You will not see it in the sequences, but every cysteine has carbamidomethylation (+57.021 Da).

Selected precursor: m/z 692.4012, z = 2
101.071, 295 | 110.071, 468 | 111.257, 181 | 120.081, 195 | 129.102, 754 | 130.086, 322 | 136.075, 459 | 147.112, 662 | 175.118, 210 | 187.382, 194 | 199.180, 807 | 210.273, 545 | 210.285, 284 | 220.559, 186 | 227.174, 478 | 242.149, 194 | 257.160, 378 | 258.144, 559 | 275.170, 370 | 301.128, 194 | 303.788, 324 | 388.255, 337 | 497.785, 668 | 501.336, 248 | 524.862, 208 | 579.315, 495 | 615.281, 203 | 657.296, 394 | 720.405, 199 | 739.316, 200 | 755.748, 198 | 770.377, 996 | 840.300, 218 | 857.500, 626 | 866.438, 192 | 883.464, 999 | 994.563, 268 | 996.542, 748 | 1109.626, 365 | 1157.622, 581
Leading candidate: IIYHNEILIQK 0.99
Modified residues: none
Calculated mass: 1382.7922 Da
Error: -3.1 ppm
Matched intensity: 77%
Backbone bonds with an ion: 8 of 10
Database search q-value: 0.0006
Precursor neutral mass: 1382.788 Da
Peptide ends: one end was not made by the enzyme
Stretches of unproven order: N5-E6
What each peak is:
* 101.071 = Imm-Q
* 110.071 = Imm-H
* 129.102 = y1-H2O
* 130.086 = y1-NH3
* 136.075 = Imm-Y
* 147.112 = y1
* 199.180 = a2
* 227.174 = b2
* 242.149 = internal IQ
* 257.160 = y2-H2O
* 258.144 = y2-NH3
* 275.170 = y2
* 301.128 = internal YH
* 388.255 = y3
* 497.785 = y8²⁺
* 501.336 = y4
* 579.315 = y9²⁺
* 770.377 = b6
* 857.500 = y7
* 866.438 = b7-NH3
* 883.464 = b7
* 994.563 = y8
* 996.542 = b8
* 1109.626 = b9
* 1157.622 = y9

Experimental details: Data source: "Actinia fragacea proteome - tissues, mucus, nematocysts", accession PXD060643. Organism: Actinia fragacea. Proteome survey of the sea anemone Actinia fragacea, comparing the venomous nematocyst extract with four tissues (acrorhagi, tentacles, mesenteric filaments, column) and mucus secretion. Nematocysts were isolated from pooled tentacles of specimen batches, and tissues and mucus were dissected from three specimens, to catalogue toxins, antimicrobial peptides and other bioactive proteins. Proteins were subjected to digestion with trypsin. The instrument in this experiment was Q Exactive HF; ions were fragmented by HCD.